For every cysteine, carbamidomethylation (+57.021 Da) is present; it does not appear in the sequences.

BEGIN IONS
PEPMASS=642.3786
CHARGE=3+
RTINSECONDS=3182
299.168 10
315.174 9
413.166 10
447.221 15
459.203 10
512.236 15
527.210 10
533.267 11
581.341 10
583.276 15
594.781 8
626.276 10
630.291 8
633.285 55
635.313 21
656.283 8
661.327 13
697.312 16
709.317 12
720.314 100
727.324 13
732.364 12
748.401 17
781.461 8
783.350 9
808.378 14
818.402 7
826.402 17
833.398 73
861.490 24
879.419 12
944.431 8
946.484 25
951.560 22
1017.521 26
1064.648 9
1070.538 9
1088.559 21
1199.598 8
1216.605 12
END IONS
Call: IRPDVVTLGILINTLCK (confidence 90%)
Monoisotopic mass: 1924.1180 Da; Error: -2.1 ppm; Explained intensity: 16%; Residues whose order the peaks leave open: I1-V5, V6-T7, L8-G9, N13-K17
Fragment annotation: 581.341 is b5 | 635.313 is y5 | 748.401 is y6 | 781.461 is b7 | 861.490 is y7 | 951.560 is b9 | 1064.648 is b10

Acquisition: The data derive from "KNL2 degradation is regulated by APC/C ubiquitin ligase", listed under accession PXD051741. Sampled organism(s): Arabidopsis thaliana. Recorded for this sample: extract: IgG bead affinity purification, in-gel tryptic digest. Peptides were generated by digestion with trypsin. Instrument = maXis.